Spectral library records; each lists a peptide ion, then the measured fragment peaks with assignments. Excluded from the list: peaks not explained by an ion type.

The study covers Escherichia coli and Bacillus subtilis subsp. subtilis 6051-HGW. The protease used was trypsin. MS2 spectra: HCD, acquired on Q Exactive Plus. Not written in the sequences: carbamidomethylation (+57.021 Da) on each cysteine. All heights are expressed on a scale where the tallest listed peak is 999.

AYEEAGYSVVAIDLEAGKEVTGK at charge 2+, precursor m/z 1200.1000
204.135 53 y2
207.113 190 a2
235.107 107 b2
241.082 63 internal-EE-H2O
259.092 65 internal-EE
292.131 52 internal-AGY
305.182 299 y3
312.119 69 internal-EEA-H2O
330.130 63 internal-EEA
364.148 76 b3
404.249 59 y4
493.192 100 b4
533.292 113 y5
564.233 75 b5
603.240 58 b6-H2O
621.252 174 b6
718.410 259 y7
784.317 208 b7
789.452 252 y8
853.333 85 b8-H2O
871.349 88 b8
918.493 245 y9
952.408 79 b9-H2O
954.025 72 y19^2
1031.571 321 y10
1051.470 65 b10-H2O
1069.481 81 b10
1146.601 616 y11
1191.595 90 parent-NH3^2
1259.692 483 y12
1330.723 999 y13
1429.787 974 y14
1528.840 199 y15
1615.892 687 y16
1778.938 210 y17
1835.954 317 y18
1907.008 65 y19
Estimated confidence: 99%